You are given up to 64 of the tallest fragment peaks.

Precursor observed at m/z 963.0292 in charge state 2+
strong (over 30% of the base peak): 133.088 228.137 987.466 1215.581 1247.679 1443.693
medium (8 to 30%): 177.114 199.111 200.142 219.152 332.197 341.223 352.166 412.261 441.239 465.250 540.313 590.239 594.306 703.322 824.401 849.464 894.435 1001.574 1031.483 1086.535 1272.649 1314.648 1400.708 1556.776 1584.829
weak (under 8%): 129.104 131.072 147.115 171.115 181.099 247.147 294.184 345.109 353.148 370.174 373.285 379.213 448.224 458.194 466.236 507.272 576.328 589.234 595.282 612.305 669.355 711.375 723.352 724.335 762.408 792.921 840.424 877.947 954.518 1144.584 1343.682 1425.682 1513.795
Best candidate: NIIALGAGALHGLGYGDNAK 99%
Mods: none
Share of listed intensity explained: 26%
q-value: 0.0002
Measured neutral mass: 1924.044 Da
Stretches of unproven order: N1-I2, G8-A9, L10-H11, G12-L13, G14-D17, N18-A19
Marked peaks: 129.104 [y1-H2O]; 147.115 [y1]; 200.142 [a2]; 228.137 [b2]; 332.197 [y3]; 341.223 [b3]; 412.261 [b4]; 724.335 [y7]; 792.921 [y17²⁺]; 849.464 [y18²⁺]; 894.435 [y9]; 954.518 [precursor-NH3²⁺]; 1144.584 [y11]; 1272.649 [y13]; 1343.682 [y14]; 1400.708 [y15]; 1513.795 [y16]; 1584.829 [y17]
Apparently also in the isolation window: GNPTIEVEVYTESGAFGR (2+, m/z 963.48): 370.174 [b4]; 379.213 [y3]; 507.272 [y5]; 594.306 [y6]; 612.305 [b6]; 711.375 [b7]; 723.352 [y7]; 824.401 [y8]; 840.424 [b8]; 987.466 [y9]; 1086.535 [y10]; 1215.581 [y11]; 1314.648 [y12]; 1443.693 [y13]; 1556.776 [y14]

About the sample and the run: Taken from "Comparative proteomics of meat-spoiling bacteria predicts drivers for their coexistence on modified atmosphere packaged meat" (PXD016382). Recorded for this sample: material: bacterial cells; medium: meat simulation medium; time: exponential growth phase. Protease: trypsin. Note that the data were acquired on Q Exactive HF-X with HCD fragmentation.